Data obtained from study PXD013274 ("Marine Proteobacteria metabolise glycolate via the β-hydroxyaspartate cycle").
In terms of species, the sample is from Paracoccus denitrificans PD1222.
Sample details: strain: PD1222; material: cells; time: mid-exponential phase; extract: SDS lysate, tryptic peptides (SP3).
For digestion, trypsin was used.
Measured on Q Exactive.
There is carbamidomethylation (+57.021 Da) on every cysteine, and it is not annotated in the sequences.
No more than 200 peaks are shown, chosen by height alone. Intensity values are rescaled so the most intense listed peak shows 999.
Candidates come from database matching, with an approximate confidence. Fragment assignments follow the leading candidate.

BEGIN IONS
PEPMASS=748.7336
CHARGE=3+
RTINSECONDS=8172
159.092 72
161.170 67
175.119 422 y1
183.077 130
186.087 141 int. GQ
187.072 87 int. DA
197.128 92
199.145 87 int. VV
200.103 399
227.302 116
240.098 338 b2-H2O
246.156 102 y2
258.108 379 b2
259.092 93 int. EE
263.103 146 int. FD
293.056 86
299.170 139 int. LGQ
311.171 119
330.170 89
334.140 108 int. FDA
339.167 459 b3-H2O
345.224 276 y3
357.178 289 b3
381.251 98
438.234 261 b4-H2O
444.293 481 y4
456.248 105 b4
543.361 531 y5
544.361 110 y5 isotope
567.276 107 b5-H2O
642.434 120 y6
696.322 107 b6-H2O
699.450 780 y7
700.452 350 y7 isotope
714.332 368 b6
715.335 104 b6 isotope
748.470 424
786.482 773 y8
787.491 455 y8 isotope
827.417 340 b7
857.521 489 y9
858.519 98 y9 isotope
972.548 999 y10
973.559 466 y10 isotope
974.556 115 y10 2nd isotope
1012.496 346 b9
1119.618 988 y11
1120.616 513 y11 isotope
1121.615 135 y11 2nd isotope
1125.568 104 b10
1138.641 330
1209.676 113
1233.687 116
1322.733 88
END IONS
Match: EQVVEELGQIFDASGVVVVAR
Chance of being right: 99%
Mods: none | Elemental formula: C99H162N26O33 | Theoretical neutral mass: 2243.1798 Da | Precursor error: -0.4 ppm | Intensity explained: 84% | Protein: Large ribosomal subunit protein uL10 (rplJ, A1B013) | Protein's organism: Paracoccus denitrificans | Precursor neutral mass: 2243.179 Da | Residues whose order the peaks leave open: E1-Q2, G8-Q9